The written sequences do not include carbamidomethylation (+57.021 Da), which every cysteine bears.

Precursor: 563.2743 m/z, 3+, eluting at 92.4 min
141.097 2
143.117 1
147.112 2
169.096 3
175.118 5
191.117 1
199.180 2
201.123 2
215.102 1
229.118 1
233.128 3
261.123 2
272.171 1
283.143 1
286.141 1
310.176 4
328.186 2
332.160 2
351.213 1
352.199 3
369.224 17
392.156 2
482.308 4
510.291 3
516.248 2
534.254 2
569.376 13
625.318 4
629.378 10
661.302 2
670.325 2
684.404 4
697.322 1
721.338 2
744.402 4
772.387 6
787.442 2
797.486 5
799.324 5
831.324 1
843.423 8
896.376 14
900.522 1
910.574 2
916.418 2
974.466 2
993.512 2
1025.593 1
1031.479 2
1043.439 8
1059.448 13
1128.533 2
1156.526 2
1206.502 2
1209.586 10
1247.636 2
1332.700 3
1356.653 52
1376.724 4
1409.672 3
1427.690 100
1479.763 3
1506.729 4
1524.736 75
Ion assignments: 175.118 is y1 +R; 272.171 is y2 +P; 369.224 is y3 +P; 482.308 is y4 +I; 629.378 is y5 +F; 744.402 is y6 +D; 1209.586 is y10; 1356.653 is y11 +F; 1427.690 is y12 +A; 1524.736 is y13 +P; 261.123 is b2 +YP; 332.160 is b3 +A; 831.324 is b7; 1059.448 is b9 +ID; 1206.502 is b10 +F; 351.213 is y3-H2O; 352.199 is y3-NH3; 1409.672 is y12-H2O; 1506.729 is y13-H2O; 233.128 is a2; 169.096 is int PA; 201.123 is int ID-CO; 229.118 is int ID
Top candidate: YPAFSENIDFIPPR + a sodium ion in place of a proton (+21.982 Da) (site open) (fairly high, 90%)

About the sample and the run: Sample details: organism: Cuerna striata; material: spermatostyles (pooled from several males); extract: SDS-PAGE gel slice, in-gel tryptic digest; fraction: gel slice 4. Cleavage enzyme: trypsin. Instrument for these spectra: Orbitrap Fusion Lumos.